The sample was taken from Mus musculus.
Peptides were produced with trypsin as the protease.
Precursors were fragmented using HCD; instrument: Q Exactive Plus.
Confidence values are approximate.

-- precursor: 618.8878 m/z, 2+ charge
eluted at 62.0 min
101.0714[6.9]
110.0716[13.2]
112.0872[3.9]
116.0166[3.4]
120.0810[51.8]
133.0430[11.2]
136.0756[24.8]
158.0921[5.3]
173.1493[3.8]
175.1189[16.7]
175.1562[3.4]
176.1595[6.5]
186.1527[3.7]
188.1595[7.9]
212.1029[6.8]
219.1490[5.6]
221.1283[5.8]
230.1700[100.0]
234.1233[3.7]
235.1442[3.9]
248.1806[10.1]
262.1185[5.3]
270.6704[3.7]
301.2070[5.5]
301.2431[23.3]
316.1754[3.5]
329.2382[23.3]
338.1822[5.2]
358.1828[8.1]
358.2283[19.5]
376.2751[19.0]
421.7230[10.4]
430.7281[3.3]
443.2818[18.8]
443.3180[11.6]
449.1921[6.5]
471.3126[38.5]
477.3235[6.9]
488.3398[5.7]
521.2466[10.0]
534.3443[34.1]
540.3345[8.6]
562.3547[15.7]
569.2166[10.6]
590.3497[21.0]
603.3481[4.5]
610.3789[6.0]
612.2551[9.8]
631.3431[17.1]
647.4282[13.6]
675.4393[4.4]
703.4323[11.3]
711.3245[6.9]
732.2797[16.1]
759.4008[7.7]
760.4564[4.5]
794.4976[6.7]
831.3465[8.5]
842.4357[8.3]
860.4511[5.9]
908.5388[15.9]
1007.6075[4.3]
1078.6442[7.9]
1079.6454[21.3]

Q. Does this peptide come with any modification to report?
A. Yes - a TMT 6/10/11-plex tag on the N-terminus and a TMT 6/10/11-plex tag on K7.

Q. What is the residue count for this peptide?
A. 7 residues.

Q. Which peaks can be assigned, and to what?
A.
230.1700  whole tag
120.0810  imm(F)
534.3443  y_3
301.2431  a_1
329.2382  b_1
590.3497  b_3
376.2751  y_1
443.2818  b_2
908.5388  y_6
562.3547  a_3
647.4282  y_4
703.4323  b_4
477.3235  y_2
794.4976  y_5
610.3789  precursor-NH3(2+)
760.4564  b_5
675.4393  a_4

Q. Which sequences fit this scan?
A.
* (+229.16)-VNFIGTK(+229.16) (confidence 0.99)